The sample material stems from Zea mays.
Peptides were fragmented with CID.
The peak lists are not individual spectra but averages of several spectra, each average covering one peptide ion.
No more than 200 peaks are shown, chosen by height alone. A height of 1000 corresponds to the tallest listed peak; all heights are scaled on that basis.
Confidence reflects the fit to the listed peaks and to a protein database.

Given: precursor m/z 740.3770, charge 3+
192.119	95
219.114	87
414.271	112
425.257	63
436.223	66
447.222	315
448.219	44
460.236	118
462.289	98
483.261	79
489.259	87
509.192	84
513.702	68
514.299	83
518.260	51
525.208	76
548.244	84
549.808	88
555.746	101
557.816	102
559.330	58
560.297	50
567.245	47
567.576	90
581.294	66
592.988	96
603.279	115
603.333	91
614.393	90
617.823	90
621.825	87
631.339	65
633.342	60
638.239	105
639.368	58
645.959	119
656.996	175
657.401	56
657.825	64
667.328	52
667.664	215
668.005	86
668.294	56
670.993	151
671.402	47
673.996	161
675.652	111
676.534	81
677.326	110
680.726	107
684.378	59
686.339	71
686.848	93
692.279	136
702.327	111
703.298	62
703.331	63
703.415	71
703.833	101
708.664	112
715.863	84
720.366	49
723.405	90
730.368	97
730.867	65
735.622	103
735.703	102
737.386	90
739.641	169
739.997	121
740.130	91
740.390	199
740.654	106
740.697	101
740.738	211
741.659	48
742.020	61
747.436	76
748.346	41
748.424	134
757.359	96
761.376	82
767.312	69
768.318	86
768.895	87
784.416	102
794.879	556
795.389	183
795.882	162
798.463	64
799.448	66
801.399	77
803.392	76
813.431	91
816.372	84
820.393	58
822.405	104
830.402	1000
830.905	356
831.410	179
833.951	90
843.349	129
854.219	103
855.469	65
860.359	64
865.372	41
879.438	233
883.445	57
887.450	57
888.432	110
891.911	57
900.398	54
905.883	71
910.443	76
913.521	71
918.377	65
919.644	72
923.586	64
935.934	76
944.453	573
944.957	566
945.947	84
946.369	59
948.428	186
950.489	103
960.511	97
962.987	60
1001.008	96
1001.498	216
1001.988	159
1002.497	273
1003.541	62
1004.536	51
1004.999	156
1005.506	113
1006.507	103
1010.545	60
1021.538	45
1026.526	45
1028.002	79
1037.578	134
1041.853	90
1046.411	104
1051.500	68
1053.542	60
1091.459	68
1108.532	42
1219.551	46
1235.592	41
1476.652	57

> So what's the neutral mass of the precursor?
M = (m/z − 1.00728) × 3 = 2218.109 Da.

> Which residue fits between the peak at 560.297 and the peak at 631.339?
The separation is 71.042, consistent with alanine (A) at residue mass 71.037.

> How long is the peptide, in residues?
21 amino acid residues.

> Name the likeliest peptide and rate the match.
AFIDIAESMGFTHQGSLGPLK (99%)

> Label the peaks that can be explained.
b2 219.11
y4 414.27
b4 447.22
b4 isotope 448.22
y9-NH3++ 460.24
b5 560.30
y6 614.39
b6 631.34
y19+++ 667.66
y19+++ isotope 668.01
y7 671.40
y13++ 686.85
y14++ 730.37
y14++ isotope 730.87
y15++ 794.88
y15++ isotope 795.39
y15++ 2nd isotope 795.88
y8 799.45
b15++ 803.39
y16++ 830.40
y16++ isotope 830.91
y16++ 2nd isotope 831.41
y18-NH3++ 935.93
y18++ 944.45
y18++ isotope 944.96
y19++ 1001.01
y19++ isotope 1001.50
y19++ 2nd isotope 1001.99
y19++ 3rd isotope 1002.50
b20-H2O++ 1028.00
y10 1037.58